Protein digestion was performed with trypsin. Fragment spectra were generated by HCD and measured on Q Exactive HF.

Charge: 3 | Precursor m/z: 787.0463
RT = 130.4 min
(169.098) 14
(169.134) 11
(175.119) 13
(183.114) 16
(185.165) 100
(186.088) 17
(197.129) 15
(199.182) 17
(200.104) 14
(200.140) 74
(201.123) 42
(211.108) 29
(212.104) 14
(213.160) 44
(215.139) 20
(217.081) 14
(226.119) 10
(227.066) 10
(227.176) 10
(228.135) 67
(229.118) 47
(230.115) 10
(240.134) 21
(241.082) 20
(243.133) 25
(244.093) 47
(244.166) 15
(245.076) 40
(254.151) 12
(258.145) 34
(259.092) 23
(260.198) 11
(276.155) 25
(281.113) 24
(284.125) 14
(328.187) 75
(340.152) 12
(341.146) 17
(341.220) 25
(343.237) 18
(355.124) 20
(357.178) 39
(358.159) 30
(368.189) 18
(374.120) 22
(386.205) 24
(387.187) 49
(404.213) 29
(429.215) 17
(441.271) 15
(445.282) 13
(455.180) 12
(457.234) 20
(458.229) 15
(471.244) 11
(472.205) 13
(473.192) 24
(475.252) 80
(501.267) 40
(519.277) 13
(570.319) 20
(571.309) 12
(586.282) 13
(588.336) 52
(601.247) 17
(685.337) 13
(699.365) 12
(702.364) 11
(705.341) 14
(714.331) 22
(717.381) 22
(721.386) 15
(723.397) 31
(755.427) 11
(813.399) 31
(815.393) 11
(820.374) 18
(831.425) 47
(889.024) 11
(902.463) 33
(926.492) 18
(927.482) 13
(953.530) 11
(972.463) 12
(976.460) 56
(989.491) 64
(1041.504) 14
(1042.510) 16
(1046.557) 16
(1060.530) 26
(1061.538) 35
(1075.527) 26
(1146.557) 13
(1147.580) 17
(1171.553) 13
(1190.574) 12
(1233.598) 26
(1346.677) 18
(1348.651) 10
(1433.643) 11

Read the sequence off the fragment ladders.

Precursor: m/z 787.0463; charge: 3+; neutral mass: 2358.117 Da.

Reading the y ions from the C-terminus, with water plus a proton (19.018) as the start:
y2 276.155: +257.137 = a gap that fits E + K, or R + T (order open)
y3 404.213: +128.058 = Q
y4 475.252: +71.039 = A
y5 588.336: +113.084 = L/I
y6 717.381: +129.045 = E
y7 831.425: +114.044 = N
y8 902.463: +71.038 = A
y9 989.491: +87.028 = S
y10 1060.530: +71.039 = A
y? 1433.643: +373.113 = an unread stretch
What is left from the last y ion to MH+: 925.48 = an unread stretch

b series, N-terminal residue first, counted from a proton (1.007):
b2 213.160: +212.153 = a gap that fits L/I + V (order open)
b3 328.187: +115.027 = D
b4 441.271: +113.084 = L/I
b5 570.319: +129.048 = E
b6 685.337: +115.018 = D
b7 813.399: +128.062 = Q
b8 926.492: +113.093 = L/I
b9 1041.504: +115.012 = D

b 1041.504 plus y 1060.530 differs from the neutral mass plus two protons by 258.10 = a gap consistent with E + E

What the steps support is {212.153}DLEDQLD{258.10}ASANELAQ{257.137}; they leave the rest open. I and L are not distinguished.

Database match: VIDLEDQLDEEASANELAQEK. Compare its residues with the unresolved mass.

VI weighs 212.152, for the gap of 212.153.
EE weighs 258.085, for the gap of 258.10.
EK weighs 257.138, for the gap of 257.137.
The peptide's calculated mass is 2358.107 Da.

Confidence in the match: 99%
Interpreted peaks: y2 +EK (276.155); y3 +Q (404.213); y4 +A (475.252); y5 +L (588.336); y6 +E (717.381); y7 +N (831.425); y8 +A (902.463); y9 +S (989.491); y10 +A (1060.530); y13 +DEE (1433.643); b2 +VI (213.160); b3 +D (328.187); b4 +L (441.271); b5 +E (570.319); b6 +D (685.337); b7 +Q (813.399); b8 +L (926.492); b9 +D (1041.504); y2-H2O (258.145); y3-H2O (386.205); y3-NH3 (387.187); y4-NH3 (458.229); y5-NH3 (571.309); y6-H2O (699.365); y9-NH3 (972.463); y10-H2O (1042.510); y11-H2O (1171.553); y11-H2O²⁺ (586.282); a2 (185.165); internal ASA-H2O (212.104); internal ASA (230.115); internal DLE-H2O (340.152); internal DQL (357.178); internal DLE (358.159); internal DEE (374.120); internal IDLE (471.244); internal DQLD (472.205); internal DLED (473.192)